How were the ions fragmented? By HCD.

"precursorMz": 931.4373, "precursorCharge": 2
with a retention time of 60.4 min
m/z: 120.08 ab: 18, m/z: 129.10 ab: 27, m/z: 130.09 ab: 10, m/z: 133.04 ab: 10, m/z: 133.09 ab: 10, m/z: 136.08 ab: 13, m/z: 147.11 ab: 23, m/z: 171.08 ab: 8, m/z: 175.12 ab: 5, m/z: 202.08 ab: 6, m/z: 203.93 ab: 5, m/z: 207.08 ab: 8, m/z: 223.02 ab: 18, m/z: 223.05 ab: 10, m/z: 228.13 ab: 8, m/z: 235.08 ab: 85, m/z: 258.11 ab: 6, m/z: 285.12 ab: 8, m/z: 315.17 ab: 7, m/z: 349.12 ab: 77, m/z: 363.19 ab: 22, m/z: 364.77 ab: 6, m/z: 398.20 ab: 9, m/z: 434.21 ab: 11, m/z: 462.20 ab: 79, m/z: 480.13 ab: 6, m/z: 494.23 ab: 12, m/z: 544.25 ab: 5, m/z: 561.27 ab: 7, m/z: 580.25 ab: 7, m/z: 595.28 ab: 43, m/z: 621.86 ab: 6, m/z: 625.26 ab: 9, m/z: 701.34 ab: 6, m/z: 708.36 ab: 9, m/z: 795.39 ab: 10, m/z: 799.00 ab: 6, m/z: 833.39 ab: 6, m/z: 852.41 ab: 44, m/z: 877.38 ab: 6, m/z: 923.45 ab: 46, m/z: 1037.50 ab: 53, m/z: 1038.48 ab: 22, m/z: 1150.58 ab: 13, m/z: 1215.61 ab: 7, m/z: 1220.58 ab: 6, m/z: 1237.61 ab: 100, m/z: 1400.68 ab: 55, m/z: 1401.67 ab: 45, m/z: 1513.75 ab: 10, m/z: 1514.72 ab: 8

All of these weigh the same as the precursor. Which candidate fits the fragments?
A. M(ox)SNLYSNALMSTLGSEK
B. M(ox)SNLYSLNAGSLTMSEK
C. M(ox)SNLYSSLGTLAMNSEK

Pick B, M(ox)SNLYSLNAGSLTMSEK.

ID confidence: 99%
Explained peaks: {"147.11": "y1", "363.19": "y3", "494.23": "y4", "595.28": "y5", "708.36": "y6", "795.39": "y7", "852.41": "y8", "923.45": "y9", "1037.50": "y10", "1150.58": "y11", "1237.61": "y12", "1400.68": "y13", "1513.75": "y14", "235.08": "b2", "349.12": "b3", "462.20": "b4", "625.26": "b5", "129.10": "y1-H2O", "130.09": "y1-NH3", "1220.58": "y12-NH3", "171.08": "b2-CH4SO", "285.12": "b3-CH4SO", "398.20": "b4-CH4SO", "561.27": "b5-CH4SO", "207.08": "a2", "434.21": "a4", "202.08": "SN internal", "228.13": "NL internal", "315.17": "SNL internal", "136.08": "Imm-Y"}